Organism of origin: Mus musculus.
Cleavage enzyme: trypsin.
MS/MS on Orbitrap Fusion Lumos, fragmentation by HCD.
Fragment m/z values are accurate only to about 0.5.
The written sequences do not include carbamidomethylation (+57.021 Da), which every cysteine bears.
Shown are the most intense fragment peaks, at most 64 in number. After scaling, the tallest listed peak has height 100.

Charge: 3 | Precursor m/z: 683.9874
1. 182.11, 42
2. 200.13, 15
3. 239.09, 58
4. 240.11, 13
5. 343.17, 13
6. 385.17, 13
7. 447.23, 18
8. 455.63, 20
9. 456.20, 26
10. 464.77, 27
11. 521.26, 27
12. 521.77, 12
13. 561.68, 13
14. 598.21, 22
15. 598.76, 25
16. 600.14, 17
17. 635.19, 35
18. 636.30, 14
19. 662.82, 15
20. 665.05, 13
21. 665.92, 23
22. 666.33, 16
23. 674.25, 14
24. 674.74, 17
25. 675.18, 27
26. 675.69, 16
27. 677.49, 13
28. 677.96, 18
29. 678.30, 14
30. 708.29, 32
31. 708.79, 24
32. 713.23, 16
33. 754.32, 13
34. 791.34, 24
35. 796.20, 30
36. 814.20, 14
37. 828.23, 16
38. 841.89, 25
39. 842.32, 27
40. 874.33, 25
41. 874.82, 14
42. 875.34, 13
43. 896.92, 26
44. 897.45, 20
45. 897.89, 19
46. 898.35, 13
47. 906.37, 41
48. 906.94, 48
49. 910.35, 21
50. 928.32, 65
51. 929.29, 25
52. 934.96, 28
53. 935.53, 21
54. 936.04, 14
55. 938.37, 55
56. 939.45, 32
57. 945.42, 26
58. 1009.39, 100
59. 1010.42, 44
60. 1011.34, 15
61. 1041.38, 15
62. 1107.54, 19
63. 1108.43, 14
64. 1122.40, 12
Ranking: {"SCHNTLTNIAM[Oxidation]RPGLEGY": "strong, 90%", "SCHNTLTNIAMRP[Oxidation]GLEGY": "very weak, 10%"}
Localization is not certain.
Modified residues: oxidation on M11; Error: -0.2 ppm; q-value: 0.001; Species: Mus musculus; Observed mass: 2048.940 Da; Residues whose order the peaks leave open: S1-H3, N4-T5, P13-L15
Assignments for the leading candidate: 182.11: y1; 239.09: y2; 635.19: y6; 791.34: y7; 938.37: y8; 1009.39: y9; 1122.40: y10; 385.17: b3; 600.14: b5; 713.23: b6; 814.20: b7; 928.32: b8; 464.77: b8++; 1041.38: b9; 521.26: b9++; 708.29: b12++; 842.32: b15++; 906.37: b16++; 934.96: b17++; 910.35: b8-H2O; 897.45: b16-H2O++; 561.68: y10++ or b15+++; 677.96: precursor-H2O+++; 636.30: y6 iso1; 929.29: b8 iso1; 939.45: y8 iso1; 1010.42: y9 iso1